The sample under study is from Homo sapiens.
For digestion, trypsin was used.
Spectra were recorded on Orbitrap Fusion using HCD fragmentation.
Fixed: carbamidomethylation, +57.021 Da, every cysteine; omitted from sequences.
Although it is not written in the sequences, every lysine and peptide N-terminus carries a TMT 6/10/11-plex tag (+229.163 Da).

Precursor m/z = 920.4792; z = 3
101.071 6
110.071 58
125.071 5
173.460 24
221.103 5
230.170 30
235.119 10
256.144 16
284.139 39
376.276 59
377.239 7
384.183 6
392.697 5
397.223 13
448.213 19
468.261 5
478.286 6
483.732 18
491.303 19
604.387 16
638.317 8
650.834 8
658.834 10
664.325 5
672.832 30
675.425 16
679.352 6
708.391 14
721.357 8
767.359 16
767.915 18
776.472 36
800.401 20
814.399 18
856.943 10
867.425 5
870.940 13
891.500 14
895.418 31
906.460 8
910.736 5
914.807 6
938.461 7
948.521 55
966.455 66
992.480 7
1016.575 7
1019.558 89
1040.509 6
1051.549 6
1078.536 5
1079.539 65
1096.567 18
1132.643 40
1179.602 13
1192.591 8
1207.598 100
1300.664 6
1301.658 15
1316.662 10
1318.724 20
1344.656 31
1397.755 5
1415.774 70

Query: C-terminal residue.
Lysine, i.e. K.

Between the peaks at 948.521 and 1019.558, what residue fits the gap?
Subtraction gives 71.037, which matches the residue mass of alanine (A) (71.037).

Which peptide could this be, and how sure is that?
- FTCEQALQHPWIAGDTALDK, 99%

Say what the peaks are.
101.071 Q immonium
110.071 H immonium
230.170 intact tag
235.119 int HP
256.144 int PW-CO
284.139 int PW
376.276 y1
377.239 b1
397.223 int PWI
468.261 int PWIA
478.286 b2
491.303 y2
604.387 y3
638.317 b3
664.325 b9-NH3²⁺
672.832 b9²⁺
675.425 y4
708.391 y11²⁺
721.357 b10²⁺
767.359 b4
767.915 y12-H2O²⁺
776.472 y5
814.399 b11²⁺
867.425 a5
870.940 b12²⁺
891.500 y6
895.418 b5
906.460 b13²⁺
914.807 precursor-NH3³⁺
938.461 a6
948.521 y7
966.455 b6
992.480 b15²⁺
1019.558 y8
1051.549 a7
1079.539 b7
1132.643 y9
1179.602 a8
1192.591 b19²⁺
1207.598 b8
1316.662 a9
1318.724 y10
1344.656 b9
1397.755 y11-H2O
1415.774 y11